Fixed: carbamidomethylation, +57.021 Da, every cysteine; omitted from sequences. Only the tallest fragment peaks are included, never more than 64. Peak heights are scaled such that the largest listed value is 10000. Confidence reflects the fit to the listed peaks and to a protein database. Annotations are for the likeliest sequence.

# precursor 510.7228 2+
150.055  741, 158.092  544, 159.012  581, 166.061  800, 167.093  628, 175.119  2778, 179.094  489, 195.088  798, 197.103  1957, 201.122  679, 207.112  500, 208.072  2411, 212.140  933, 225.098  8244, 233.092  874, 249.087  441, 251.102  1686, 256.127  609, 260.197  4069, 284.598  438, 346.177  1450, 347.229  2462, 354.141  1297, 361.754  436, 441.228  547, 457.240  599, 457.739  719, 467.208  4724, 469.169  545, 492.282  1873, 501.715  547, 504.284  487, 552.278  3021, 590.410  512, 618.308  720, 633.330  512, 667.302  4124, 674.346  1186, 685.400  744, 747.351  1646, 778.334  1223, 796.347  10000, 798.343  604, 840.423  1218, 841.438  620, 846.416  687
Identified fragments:
175.119: y1 +R
552.278: y4 +FTE
667.302: y5 +D
796.347: y6 +E
467.208: y7(2+) +H
225.098: b2 +SH
354.141: b3 +E
469.169: b4 +D
158.092: y1-NH3
778.334: y6-H2O
197.103: a2
501.715: prec-H2O(2+)
Best hit: SHEDFTER (0.99)
Modified residues: none
Molecular formula: C42H61N13O17
Precursor mass error: +0.2 ppm
Bond coverage: 5 of 7
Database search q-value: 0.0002
Protein: HD domain-containing protein (aq_1910, O67745)
Organism: Aquifex aeolicus
Measured neutral mass: 1019.431 Da
Residues the ladder does not order: F5-E7

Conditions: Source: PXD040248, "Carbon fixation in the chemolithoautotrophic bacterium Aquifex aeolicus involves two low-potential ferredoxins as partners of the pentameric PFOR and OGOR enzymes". The sample material stems from Aquifex aeolicus. Experimental condition: strain: VF5; material: cells; medium: SME mineral medium with H2/CO2 and thiosulfate; time: late exponential phase; extract: soluble fraction. The proteins had been digested by trypsin. Fragmentation was carried out by HCD, with Q Exactive as the instrument.